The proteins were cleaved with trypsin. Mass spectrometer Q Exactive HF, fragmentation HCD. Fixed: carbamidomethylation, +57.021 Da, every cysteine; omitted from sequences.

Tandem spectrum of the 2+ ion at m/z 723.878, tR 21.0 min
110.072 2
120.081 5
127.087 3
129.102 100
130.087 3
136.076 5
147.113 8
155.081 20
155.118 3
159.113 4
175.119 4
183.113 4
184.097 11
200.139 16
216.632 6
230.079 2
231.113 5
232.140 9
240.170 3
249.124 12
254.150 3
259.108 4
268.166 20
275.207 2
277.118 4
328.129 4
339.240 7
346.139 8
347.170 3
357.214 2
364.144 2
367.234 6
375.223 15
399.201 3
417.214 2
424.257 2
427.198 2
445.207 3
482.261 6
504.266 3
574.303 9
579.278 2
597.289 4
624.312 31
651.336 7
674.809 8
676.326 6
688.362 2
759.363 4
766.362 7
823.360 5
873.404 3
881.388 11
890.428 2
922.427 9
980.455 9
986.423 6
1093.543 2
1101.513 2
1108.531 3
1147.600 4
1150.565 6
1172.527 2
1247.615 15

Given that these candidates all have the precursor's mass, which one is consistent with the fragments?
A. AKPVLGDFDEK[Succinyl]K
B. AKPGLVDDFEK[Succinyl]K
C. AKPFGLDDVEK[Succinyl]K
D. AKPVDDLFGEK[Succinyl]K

Option B, AKPGLVDDFEK[Succinyl]K.

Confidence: highly likely, 90%
Fragment matches: y1 (147.11); y2 (375.22); y3 (504.27); y4 (651.34); y5 (766.36); y6 (881.39); y7 (980.46); y8 (1093.54); y9 (1150.57); y10 (1247.62); y10++ (624.31); y11++ (688.36); b2 (200.14); y1-H2O (129.10); y1-NH3 (130.09); y2-H2O (357.21); b2-NH3 (183.11); PGL internal (268.17); PGLV internal (367.23); PGLVD internal (482.26); PGLVDD internal (597.29); imm. F (120.08)